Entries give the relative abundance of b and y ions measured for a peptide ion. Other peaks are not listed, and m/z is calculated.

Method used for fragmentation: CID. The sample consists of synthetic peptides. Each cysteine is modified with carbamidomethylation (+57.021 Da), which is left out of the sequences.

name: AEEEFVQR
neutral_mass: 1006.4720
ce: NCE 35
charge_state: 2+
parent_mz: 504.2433
mass_to_charge: [175.1190, 201.0870, 275.1608, 303.1775, 330.1296, 402.2459, 404.2034, 459.1722, 468.7247, 549.3143, 606.2406, 678.3569, 705.3090, 807.3995, 833.3676]
relInt: [13, 49, 2, 46, 16, 38, 22, 27, 6, 46, 16, 45, 19, 100, 13]
assignment: ["y1", "b2", "y4²⁺", "y2", "b3", "y3", "y6²⁺", "b4", "y7²⁺", "y4", "b5", "y5", "b6", "y6", "b7"]

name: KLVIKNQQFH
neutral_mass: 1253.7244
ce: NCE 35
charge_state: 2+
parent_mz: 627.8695
mass_to_charge: [242.1863, 291.7205, 303.1452, 337.1562, 341.2547, 401.2037, 412.7713, 431.2037, 454.3388, 457.7458, 476.8005, 507.2800, 550.3348, 559.2623, 563.8220, 582.4337, 673.3052, 696.4767, 801.4002, 824.5353, 914.4843, 952.5938, 1013.5527, 1099.6622, 1126.6367]
relInt: [6, 4, 14, 6, 14, 8, 12, 4, 32, 24, 26, 36, 14, 40, 76, 30, 46, 4, 60, 14, 54, 26, 38, 100, 34]
assignment: ["b2", "b5²⁺", "y2", "y5²⁺", "b3", "y6²⁺", "b7²⁺", "y3", "b4", "y7²⁺", "b8²⁺", "y8²⁺", "b9²⁺", "y4", "y9²⁺", "b5", "y5", "b6", "y6", "b7", "y7", "b8", "y8", "b9", "y9"]

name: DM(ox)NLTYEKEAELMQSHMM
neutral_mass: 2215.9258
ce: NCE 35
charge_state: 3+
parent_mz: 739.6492
mass_to_charge: [253.0985, 263.0696, 281.0988, 377.1125, 382.6480, 418.1577, 439.1901, 490.1966, 503.7114, 505.1898, 506.2262, 539.2299, 570.7475, 591.2443, 603.7512, 606.2661, 633.2484, 667.7987, 670.7874, 727.3294, 754.3076, 764.2888, 792.8497, 813.8517, 856.8790, 864.3755, 877.3729, 883.3502, 900.3950, 920.9175, 968.9244, 977.9390, 1006.4155, 1011.4452, 1034.4447, 1051.4567, 1077.4526, 1140.4878, 1211.5249, 1340.5675, 1453.6515]
relInt: [12, 8, 5, 10, 5, 12, 10, 15, 5, 35, 12, 5, 10, 22, 5, 25, 88, 18, 40, 75, 5, 70, 45, 22, 30, 70, 40, 18, 50, 18, 38, 48, 22, 5, 100, 8, 5, 2, 5, 5, 2]
assignment: ["y4²⁺", "b2", "y2", "b3", "y6²⁺", "y3", "y7²⁺", "b4", "y8²⁺", "y4", "b8²⁺", "y9²⁺", "b9²⁺", "b5", "y10²⁺", "b10²⁺", "y5", "y11²⁺", "b11²⁺", "b12²⁺", "b6", "y6", "b13²⁺", "y13²⁺", "b14²⁺", "y14²⁺", "y7", "b7", "b15²⁺", "y15²⁺", "b16²⁺", "y16²⁺", "y8", "b8", "b17²⁺", "y17²⁺", "y9", "b9", "b10", "b11", "b12"]

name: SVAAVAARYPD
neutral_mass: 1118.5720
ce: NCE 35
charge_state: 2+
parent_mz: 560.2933
mass_to_charge: [231.0975, 258.1448, 311.1532, 329.1819, 363.7165, 394.1609, 396.2060, 428.2504, 431.7245, 445.2481, 493.7745, 499.2875, 516.7773, 550.2620, 570.3246, 621.2991, 692.3362, 726.4257, 791.4046, 862.4418, 889.4890]
relInt: [47, 4, 4, 10, 2, 36, 1, 21, 2, 6, 27, 14, 2, 28, 3, 43, 67, 40, 25, 10, 100]
assignment: ["y2", "b3", "y5²⁺", "b4", "b8²⁺", "y3", "y7²⁺", "b5", "y8²⁺", "b9²⁺", "b10²⁺", "b6", "y10²⁺", "y4", "b7", "y5", "y6", "b8", "y7", "y8", "b9"]

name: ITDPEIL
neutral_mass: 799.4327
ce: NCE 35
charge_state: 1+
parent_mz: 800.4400
mass_to_charge: [427.2187, 471.2813, 556.2613, 586.3083, 669.3454, 687.3560]
relInt: [2, 23, 15, 8, 100, 2]
assignment: ["b4", "y4", "b5", "y5", "b6", "y6"]

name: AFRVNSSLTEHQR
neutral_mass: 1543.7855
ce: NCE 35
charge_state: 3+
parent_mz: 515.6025
mass_to_charge: [175.1190, 219.1128, 220.6219, 285.1432, 294.6663, 303.1775, 335.6670, 338.1823, 375.2139, 381.6983, 392.2090, 435.7250, 438.2403, 440.2365, 474.2823, 479.2411, 488.7642, 536.2625, 553.2855, 569.2791, 585.7968, 588.3253, 621.8149, 663.8473, 670.3267, 675.3573, 685.8442, 737.3815, 762.3893, 783.4108, 870.4428, 875.4734, 976.5211, 1105.5636]
relInt: [6, 1, 19, 4, 2, 26, 26, 3, 5, 5, 13, 4, 3, 56, 4, 4, 13, 2, 2, 52, 6, 9, 19, 6, 100, 9, 16, 2, 36, 18, 2, 27, 4, 8]
assignment: ["y1", "b2", "y3²⁺", "y4²⁺", "b5²⁺", "y2", "y5²⁺", "b6²⁺", "b3", "b7²⁺", "y6²⁺", "y7²⁺", "b8²⁺", "y3", "b4", "y8²⁺", "b9²⁺", "y9²⁺", "b10²⁺", "y4", "y10²⁺", "b5", "b11²⁺", "y11²⁺", "y5", "b6", "b12²⁺", "y12²⁺", "b7", "y6", "y7", "b8", "b9", "b10"]